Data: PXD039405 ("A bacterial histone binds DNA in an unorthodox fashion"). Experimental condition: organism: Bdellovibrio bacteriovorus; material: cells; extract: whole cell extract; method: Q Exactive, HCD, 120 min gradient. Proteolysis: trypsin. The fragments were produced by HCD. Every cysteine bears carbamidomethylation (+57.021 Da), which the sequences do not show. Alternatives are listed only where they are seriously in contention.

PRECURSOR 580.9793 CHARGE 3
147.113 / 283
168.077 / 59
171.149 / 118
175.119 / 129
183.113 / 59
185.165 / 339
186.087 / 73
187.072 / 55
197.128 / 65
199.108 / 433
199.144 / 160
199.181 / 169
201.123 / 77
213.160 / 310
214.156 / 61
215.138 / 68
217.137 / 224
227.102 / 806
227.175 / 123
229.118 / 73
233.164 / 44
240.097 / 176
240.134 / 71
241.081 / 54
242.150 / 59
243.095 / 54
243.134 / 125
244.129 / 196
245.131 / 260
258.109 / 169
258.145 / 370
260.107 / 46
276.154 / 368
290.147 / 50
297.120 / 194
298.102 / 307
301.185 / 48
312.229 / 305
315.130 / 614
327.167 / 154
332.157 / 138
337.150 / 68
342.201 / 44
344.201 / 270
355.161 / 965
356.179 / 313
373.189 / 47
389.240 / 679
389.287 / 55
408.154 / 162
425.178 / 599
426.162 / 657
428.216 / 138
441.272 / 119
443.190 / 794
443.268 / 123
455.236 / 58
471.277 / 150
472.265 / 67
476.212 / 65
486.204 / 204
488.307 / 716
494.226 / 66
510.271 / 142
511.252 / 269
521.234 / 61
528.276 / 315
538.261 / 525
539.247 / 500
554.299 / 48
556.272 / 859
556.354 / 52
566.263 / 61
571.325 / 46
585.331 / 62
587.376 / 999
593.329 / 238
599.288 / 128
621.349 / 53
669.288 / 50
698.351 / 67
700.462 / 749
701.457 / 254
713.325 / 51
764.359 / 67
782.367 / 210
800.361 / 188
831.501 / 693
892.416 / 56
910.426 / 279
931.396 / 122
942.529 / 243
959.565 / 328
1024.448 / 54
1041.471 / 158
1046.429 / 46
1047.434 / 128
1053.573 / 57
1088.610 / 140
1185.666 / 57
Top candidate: QGEQIPEQMIVVLEK - confident, 99%
Chemical formula: C76H129N19O25S | Share of listed intensity explained: 82% | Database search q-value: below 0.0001
Assigned peaks:
147.11	y1
276.15	y2
389.24	y3
488.31	y4
587.38	y5
700.46	y6
831.50	y7
959.57	y8
1088.61	y9
1185.67	y10
593.33	y10++
186.09	b2
315.13	b3
443.19	b4
556.27	b5
782.37	b7
910.43	b8
1041.47	b9
258.15	y2-H2O
471.28	y4-NH3
942.53	y8-NH3
168.08	b2-H2O
297.12	b3-H2O
298.10	b3-NH3
425.18	b4-H2O
426.16	b4-NH3
538.26	b5-H2O
539.25	b5-NH3
764.36	b7-H2O
892.42	b8-H2O
1024.45	b9-NH3
528.28	a5
171.15	int(VV-CO)
185.17	int(IV-CO)
187.07	int(GE)
199.11	int(PE-CO)
199.14	int(VV)
213.16	int(IV)
214.16	int(QI-CO)
215.14	int(LE-CO)
217.14	int(MI-CO)
227.10	int(PE)
240.10	int(EQ-H2O)
242.15	int(QI)
243.13	int(LE)
245.13	int(MI)
258.11	int(EQ)
260.11	int(QM)
312.23	int(IVV)
337.15	int(PEQ-H2O)
342.20	int(VLE)
344.20	int(MIV)
355.16	int(PEQ)
373.19	int(QMI)
428.22	int(GEQI)
441.27	int(VVLE)
443.27	int(MIVV)
486.20	int(PEQM)
599.29	int(PEQMI)
698.35	int(PEQMIV)